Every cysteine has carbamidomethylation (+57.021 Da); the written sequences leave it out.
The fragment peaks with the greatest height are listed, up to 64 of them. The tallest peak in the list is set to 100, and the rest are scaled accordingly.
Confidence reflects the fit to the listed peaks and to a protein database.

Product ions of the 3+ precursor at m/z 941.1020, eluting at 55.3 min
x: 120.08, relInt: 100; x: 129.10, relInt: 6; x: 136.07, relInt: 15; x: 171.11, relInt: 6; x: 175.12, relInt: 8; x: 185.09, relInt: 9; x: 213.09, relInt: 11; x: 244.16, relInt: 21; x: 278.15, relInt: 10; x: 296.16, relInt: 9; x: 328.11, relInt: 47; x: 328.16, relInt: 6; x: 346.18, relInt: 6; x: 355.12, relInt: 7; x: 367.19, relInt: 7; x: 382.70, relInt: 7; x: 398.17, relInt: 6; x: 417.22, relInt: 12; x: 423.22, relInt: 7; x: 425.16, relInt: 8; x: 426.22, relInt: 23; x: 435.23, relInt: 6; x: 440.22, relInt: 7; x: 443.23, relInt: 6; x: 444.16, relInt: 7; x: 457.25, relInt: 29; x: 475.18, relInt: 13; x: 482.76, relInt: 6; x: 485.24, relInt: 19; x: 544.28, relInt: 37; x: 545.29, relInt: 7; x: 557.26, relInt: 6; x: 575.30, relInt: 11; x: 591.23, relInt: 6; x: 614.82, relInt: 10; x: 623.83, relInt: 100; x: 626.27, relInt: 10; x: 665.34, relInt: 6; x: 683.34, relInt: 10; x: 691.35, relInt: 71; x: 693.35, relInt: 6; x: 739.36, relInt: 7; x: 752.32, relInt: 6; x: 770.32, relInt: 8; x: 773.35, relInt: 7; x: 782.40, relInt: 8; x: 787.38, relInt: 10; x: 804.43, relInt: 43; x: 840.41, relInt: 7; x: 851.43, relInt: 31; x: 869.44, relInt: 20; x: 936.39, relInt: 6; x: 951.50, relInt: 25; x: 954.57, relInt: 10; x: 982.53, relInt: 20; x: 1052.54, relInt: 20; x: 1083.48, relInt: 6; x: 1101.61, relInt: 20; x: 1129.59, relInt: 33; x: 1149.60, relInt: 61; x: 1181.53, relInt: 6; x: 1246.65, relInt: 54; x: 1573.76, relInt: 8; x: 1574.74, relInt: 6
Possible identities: {"IAEQDFSYFFPDDPPTFIFSPANR": "probable"}
Modifications: none; Formula: C134H181N29O39; Calculated mass: 2820.3071 Da; Precursor mass error: -8.1 ppm; Matched intensity: 65%; Organism: Homo sapiens; Measured neutral mass: 2820.284 Da; Residues whose order the peaks leave open: I1-D5, F6-F10, P11-D13, P21-N23
Labelled peaks:
y1 175.12
y4 457.25
y5 544.28
y6 691.35
y6^2 346.18
y7 804.43
y8 951.50
y9 1052.54
y10 1149.60
y10^2 575.30
y11 1246.65
y11^2 623.83
y14 1573.76
y14^2 787.38
b5 557.26
y4-NH3 440.22
y11-H2O^2 614.82
b3-H2O 296.16
b7-H2O 773.35
SP internal 185.09
PD internal 213.09
PDD internal 328.11
FSY internal 398.17
PPTF internal 443.23
FPDD internal 475.18
imm. F 120.08
imm. Y 136.07

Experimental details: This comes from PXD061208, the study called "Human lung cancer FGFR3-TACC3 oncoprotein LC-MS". Species of origin: Homo sapiens. The digestion used trypsin. MS2 spectra: HCD, acquired on Orbitrap Exploris 480.